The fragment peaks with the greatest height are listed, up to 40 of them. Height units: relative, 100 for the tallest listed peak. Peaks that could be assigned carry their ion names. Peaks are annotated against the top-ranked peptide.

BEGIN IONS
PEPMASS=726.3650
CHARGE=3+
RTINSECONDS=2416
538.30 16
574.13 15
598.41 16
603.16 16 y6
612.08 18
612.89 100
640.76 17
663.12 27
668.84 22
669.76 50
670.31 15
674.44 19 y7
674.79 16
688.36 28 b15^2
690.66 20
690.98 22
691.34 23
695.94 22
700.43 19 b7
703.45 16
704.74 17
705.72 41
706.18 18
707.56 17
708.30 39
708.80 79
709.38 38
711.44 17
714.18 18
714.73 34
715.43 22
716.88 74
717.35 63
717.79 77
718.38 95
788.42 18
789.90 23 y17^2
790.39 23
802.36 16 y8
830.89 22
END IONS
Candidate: AVIESVTGSSATSNAQAGGNSIR [low, 60%]
Observed mass: 2176.073 Da

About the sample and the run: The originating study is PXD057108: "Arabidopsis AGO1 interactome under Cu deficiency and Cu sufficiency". Organism(s): Arabidopsis thaliana. Sample conditions: strain: Col-0; material: seedlings; time: 12 days growth; extract: Strep-Tactin affinity purification of TST-AGO1 complexes. Proteolysis was carried out with trypsin. MS instrument: Orbitrap Fusion | fragmentation: CID. The fragment scans are low resolution (about ±0.5 m/z).